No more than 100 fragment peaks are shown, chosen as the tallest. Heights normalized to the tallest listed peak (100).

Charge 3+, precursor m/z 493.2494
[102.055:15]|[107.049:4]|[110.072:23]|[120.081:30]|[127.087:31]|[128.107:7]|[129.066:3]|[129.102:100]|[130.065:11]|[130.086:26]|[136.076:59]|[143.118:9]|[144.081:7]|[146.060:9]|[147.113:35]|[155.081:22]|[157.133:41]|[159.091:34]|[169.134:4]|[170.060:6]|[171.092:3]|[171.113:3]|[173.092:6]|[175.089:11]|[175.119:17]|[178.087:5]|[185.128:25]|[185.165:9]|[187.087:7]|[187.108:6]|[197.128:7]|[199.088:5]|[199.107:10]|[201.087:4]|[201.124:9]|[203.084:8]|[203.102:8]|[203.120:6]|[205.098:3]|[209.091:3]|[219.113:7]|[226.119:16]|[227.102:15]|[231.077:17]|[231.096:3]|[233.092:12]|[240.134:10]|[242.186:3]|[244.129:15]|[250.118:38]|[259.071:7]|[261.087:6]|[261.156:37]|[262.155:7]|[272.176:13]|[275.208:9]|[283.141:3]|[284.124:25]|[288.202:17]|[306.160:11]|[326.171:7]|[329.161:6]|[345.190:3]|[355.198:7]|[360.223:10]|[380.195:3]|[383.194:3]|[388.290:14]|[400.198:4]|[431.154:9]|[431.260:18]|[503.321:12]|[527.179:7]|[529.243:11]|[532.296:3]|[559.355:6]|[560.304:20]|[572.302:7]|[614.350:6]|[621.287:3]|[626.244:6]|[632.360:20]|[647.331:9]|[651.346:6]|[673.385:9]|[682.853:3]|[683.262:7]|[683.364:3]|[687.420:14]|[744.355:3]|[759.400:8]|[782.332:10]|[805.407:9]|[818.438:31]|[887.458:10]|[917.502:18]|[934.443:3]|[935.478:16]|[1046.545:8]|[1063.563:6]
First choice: NYGPEVWEDIKK
Match confidence: 0.99
PTMs: none | Chemical formula: C68H100N16O21 | Theoretical neutral mass: 1476.7249 Da | Intensity explained: 38% | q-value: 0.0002 | Residues whose order the peaks leave open: N1-G3
Peak assignments: y1 147.113, y2 275.208, y3 388.290, y4 503.321, y5 632.360, y6 818.438, y7 917.502, y8 1046.545, y9(2+) 572.302, y1-H2O 129.102, y1-NH3 130.086, y5-H2O 614.350, b2-NH3 261.087, a2 250.118, internal GPE 284.124, internal PEV 326.171, internal GPEV 383.194, internal WED 431.154, Imm-E 102.055, Imm-Y 136.076, Imm-W 159.091

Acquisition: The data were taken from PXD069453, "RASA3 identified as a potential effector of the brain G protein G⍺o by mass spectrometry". Species of origin: Mus musculus. Sample details: material: whole brain lysate immunoprecipitate; treatment: anti-Gαo IP, GDP; dose: 100 µM nucleotide; extract: gel plug in-gel tryptic digest. Proteolytic enzyme: trypsin. Note that the instrument was Q Exactive Plus.